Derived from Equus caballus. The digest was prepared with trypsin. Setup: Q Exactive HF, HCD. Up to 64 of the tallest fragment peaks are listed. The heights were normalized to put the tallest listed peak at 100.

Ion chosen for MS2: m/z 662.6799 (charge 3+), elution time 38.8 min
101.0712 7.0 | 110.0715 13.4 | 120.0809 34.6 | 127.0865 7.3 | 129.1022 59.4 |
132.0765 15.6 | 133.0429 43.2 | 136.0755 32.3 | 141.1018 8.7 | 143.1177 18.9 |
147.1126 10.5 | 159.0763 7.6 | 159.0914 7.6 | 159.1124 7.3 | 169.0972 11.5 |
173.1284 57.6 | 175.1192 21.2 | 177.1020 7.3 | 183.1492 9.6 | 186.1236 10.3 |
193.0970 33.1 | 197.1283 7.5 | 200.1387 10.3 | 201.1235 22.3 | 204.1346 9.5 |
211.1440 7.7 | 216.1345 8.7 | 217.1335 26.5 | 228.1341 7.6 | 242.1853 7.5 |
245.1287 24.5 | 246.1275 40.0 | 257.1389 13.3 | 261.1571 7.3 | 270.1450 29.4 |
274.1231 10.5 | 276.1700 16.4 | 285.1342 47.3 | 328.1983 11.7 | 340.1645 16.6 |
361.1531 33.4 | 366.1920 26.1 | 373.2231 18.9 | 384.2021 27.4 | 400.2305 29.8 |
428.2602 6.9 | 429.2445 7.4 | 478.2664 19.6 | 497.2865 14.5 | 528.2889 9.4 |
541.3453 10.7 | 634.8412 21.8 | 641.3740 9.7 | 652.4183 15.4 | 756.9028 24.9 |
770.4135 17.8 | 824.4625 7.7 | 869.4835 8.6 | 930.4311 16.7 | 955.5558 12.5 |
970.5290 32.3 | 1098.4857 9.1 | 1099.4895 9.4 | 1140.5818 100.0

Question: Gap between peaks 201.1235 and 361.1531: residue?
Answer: The spacing comes out at 160.0296. That corresponds to cysteine (C) with carbamidomethylation, residue mass 160.0306.

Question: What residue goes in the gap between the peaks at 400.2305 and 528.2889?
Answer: The difference is 128.0584, which corresponds to glutamine (Q), residue mass 128.0586.

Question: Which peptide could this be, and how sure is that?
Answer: SLC(cam)IPFKPLC(cam)ELQPGAR, 99%

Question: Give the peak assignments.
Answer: imm. Q 101.0712, imm. F 120.0809, imm. C(cam) 133.0429, a2 173.1284, y1 175.1192, b2 201.1235, b3 361.1531, internal-PFK 373.2231, y4 400.2305, y5 528.2889, y11^2+ 634.8412, y6 641.3740, y13^2+ 756.9028, y7 770.4135, y10 1140.5818

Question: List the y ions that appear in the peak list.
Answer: y1, y4, y5, y6, y7, y10, y11 and y13.